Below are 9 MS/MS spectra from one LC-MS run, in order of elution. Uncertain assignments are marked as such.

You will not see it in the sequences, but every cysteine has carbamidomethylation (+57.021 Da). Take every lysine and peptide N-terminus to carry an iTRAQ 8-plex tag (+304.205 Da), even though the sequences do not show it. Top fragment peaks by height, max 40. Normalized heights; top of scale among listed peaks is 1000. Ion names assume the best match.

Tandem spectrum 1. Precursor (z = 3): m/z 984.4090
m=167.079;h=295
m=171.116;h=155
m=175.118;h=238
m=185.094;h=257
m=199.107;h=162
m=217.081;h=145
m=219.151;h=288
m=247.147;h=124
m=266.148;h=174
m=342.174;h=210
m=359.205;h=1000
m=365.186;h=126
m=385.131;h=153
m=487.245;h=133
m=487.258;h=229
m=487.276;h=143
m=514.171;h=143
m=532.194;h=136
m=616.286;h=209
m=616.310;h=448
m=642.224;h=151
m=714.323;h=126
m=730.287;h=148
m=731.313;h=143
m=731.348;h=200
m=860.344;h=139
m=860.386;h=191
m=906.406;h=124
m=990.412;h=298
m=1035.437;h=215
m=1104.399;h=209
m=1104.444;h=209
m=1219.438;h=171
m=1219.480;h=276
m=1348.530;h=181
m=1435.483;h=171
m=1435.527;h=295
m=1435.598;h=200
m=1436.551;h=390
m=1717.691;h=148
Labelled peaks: nothing assigned
Candidate sequences: none found

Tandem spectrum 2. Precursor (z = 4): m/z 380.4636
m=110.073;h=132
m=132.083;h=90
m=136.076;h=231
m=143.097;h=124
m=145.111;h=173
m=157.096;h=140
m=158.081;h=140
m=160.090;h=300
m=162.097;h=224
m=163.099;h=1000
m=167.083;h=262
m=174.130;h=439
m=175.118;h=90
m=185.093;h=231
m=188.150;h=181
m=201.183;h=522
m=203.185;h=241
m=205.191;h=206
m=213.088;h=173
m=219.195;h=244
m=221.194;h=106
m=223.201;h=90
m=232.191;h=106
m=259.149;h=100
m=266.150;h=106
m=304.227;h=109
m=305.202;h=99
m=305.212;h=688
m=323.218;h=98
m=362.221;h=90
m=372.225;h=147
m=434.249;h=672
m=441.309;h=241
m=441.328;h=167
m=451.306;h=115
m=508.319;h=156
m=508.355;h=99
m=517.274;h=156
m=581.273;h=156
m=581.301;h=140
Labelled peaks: b1 +E at 434.249, b2 +M[Oxidation] at 581.301, cleaved tag at 305.212
Candidate sequences: {"EM[Oxidation]PSVFGK": "likely"}

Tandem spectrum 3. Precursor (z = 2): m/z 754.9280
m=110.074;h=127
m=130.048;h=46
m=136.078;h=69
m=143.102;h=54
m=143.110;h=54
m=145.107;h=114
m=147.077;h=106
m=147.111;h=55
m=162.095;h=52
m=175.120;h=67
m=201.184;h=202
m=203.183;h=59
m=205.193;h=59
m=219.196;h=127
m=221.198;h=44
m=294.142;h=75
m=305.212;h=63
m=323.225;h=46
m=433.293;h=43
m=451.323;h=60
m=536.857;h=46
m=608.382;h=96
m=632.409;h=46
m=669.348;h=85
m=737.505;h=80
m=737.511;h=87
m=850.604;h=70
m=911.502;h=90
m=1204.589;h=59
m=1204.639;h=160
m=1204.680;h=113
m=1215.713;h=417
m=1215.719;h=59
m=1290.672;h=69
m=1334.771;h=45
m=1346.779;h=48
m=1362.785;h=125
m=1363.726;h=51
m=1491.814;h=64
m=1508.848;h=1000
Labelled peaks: y1 +Q at 147.077, y2 +F at 294.142, b1 +K at 737.511, b2 +L at 850.604, b5 +SYD at 1215.719, b6 +F at 1362.785, y1-NH3 at 130.048, p at 1508.848, immonium Y at 136.078, cleaved tag at 305.212
Candidate sequences: {"KLSYDFQ": "probable"}
Taxon: Felis catus

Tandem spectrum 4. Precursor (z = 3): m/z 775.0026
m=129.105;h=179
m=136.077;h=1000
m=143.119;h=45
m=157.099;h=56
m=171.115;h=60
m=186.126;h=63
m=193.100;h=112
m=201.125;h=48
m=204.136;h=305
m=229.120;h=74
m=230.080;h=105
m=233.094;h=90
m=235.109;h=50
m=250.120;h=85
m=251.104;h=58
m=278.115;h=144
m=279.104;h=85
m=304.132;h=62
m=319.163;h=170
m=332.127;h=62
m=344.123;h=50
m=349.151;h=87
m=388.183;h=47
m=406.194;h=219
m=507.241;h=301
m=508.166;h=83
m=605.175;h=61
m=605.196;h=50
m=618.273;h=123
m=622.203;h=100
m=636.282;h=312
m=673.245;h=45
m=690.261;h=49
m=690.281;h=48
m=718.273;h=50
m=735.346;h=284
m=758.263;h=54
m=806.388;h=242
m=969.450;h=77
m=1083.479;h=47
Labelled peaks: nothing assigned
Candidate sequences: unknown

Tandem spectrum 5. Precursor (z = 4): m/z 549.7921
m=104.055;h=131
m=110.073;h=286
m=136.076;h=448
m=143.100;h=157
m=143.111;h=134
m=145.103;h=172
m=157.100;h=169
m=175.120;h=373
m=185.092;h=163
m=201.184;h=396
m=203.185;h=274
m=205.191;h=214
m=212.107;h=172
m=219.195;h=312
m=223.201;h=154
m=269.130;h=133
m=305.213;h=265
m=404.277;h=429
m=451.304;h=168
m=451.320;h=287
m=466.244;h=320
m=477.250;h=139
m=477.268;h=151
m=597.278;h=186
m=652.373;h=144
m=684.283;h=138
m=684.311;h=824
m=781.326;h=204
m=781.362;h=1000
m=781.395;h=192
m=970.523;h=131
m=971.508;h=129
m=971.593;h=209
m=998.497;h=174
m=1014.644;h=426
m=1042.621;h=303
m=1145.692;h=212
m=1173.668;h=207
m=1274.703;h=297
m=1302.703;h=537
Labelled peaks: y1 +R at 175.120, y3 +YQ at 466.244, y4 +M at 597.278, y5 +S at 684.311, y6 +P at 781.362, b1 +V at 404.277, b6 at 971.593, b7 +A at 1042.621, b8 +M at 1173.668, b9 +E at 1302.703, internal PS at 185.092, immonium M at 104.055, immonium Y at 136.076, cleaved tag at 305.213
Candidate sequences: {"VLSRPNAMELPSMYQR": "confident"}
Taxon: Felis catus

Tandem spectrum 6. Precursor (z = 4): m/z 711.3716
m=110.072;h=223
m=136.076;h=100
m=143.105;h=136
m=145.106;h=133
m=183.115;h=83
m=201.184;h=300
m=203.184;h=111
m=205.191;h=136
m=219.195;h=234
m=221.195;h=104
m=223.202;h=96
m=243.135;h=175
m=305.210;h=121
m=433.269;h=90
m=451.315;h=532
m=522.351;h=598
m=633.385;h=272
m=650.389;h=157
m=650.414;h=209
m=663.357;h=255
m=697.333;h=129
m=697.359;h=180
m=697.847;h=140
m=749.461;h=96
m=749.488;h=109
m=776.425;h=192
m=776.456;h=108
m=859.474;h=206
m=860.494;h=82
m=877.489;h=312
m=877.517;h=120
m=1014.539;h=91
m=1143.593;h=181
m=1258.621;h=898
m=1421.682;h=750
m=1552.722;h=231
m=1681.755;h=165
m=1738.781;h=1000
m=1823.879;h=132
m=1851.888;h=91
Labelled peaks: y1 +K at 451.315, y2 +A at 522.351, y3 +Q at 650.414, y4 +V at 749.488, b2 +GA at 433.269, b4 +TE at 663.357, b5 +L at 776.456, b6 +T at 877.489, b7 +H at 1014.539, b8 +E at 1143.593, b9 +D at 1258.621, b10 +Y at 1421.682, b11 +M at 1552.722, b12 +E at 1681.755, b13 +G at 1738.781, b14 +I at 1851.888, y3-NH3 at 633.385, b6-H2O at 859.474, a14 at 1823.879, internal EL at 243.135, immonium H at 110.072, immonium Y at 136.076, cleaved tag at 305.210
Candidate sequences: {"GATELTHEDYMEGILEVQAK": "confident"}
Taxon: Felis catus

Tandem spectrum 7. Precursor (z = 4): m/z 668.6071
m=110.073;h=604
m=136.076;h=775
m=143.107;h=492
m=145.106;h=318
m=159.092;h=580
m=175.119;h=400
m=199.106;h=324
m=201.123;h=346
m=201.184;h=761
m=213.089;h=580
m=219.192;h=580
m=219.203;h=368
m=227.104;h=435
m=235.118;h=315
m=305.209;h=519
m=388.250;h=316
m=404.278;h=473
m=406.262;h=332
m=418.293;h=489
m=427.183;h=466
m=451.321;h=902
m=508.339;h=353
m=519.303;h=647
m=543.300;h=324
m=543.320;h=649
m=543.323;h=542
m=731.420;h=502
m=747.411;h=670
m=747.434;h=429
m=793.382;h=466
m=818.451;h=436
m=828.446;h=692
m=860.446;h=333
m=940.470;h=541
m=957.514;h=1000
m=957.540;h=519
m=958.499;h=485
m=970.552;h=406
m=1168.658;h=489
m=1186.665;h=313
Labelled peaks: y1 +K at 451.321, y7 at 1186.665, b1 +V at 404.278, b2 +D at 519.303, b4 +ID at 747.411, b5 +A at 818.451, y7-H2O at 1168.658, immonium H at 110.073, immonium W at 159.092, cleaved tag at 305.209
Candidate sequences: {"VDIDAPDVDIQSPDWHLK": "probable"}
Taxon: Felis catus

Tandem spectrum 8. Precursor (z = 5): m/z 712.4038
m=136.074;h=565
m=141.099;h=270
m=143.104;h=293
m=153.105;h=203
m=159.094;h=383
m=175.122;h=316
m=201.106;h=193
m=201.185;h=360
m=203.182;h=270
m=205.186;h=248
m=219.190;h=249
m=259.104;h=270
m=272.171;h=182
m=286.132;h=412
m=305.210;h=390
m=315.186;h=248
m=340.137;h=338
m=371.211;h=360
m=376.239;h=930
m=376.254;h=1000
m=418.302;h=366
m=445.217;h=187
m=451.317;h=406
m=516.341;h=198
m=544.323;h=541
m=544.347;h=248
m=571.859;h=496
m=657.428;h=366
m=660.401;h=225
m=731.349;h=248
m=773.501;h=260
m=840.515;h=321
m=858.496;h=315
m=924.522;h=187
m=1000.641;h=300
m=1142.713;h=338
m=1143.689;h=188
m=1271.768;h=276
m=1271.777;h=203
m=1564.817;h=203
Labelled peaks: y1 +R at 175.122, y7 at 1142.713, y7++ at 571.859, y8 +E at 1271.768, b1 +A at 376.254, b3 +PA at 544.347, b4 +L at 657.428, b7 +GGS at 858.496, a3 at 516.341, internal LWA at 371.211, immonium W at 159.094
Candidate sequences: {"APALGGSFTGLEPMGLLWALEPEKPLVR": "probable"}
Taxon: Felis catus

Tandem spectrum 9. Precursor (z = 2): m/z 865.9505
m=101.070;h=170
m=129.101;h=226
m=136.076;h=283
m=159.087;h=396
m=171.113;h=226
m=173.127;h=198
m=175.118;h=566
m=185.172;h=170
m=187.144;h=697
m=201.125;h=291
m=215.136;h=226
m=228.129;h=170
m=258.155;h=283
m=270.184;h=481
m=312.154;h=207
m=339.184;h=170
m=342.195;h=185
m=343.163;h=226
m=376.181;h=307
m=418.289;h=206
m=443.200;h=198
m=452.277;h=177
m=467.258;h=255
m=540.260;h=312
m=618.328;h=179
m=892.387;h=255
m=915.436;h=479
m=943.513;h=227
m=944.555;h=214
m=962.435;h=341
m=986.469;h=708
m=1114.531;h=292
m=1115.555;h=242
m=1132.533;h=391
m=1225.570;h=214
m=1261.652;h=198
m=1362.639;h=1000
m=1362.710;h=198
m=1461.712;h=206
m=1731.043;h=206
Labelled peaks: nothing assigned
Candidate sequences: no confident match

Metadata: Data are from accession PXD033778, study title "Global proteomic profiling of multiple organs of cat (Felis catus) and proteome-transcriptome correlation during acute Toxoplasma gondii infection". The sample was obtained from Felis catus. Experimental condition: time: 7 days post-infection. Proteins were proteolysed with trypsin. Acquired on TripleTOF 5600.